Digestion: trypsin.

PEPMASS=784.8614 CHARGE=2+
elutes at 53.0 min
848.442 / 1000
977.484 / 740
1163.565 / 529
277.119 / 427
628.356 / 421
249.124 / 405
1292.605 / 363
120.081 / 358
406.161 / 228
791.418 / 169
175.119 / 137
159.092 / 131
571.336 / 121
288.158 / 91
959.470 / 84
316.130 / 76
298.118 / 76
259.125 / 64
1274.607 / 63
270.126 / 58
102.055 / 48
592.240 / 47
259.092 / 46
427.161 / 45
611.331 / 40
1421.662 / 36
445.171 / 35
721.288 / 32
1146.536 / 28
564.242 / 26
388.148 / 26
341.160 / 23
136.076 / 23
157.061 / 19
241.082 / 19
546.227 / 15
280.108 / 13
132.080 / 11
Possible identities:
  FEEWEGYGPWIR	near certain, 99%
Modified residues: none | Calculated monoisotopic mass: 1567.7096 Da | Error: -0.8 ppm | Backbone bonds with an ion: 8 of 11 | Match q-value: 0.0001 | Observed mass: 1567.708 Da | Order not shown by the fragments: F1-E2, P9-I11
Marked peaks: 848.442 y7; 977.484 y8; 1163.565 y9; 277.119 b2; 628.356 y5; 249.124 a2; 1292.605 y10; 120.081 Imm-F; 406.161 b3; 791.418 y6; 175.119 y1; 159.092 Imm-W; 571.336 y4; 959.470 y8-H2O; 316.130 internal-EW; 298.118 internal-EW-H2O; 1274.607 y10-H2O; 102.055 Imm-E; 592.240 b4; 259.092 internal-EE; 427.161 internal-EEW-H2O; 611.331 y5-NH3; 445.171 internal-EEW; 721.288 b5; 1146.536 y9-NH3; 564.242 a4; 388.148 b3-H2O; 341.160 internal-GPW; 136.076 Imm-Y; 241.082 internal-EE-H2O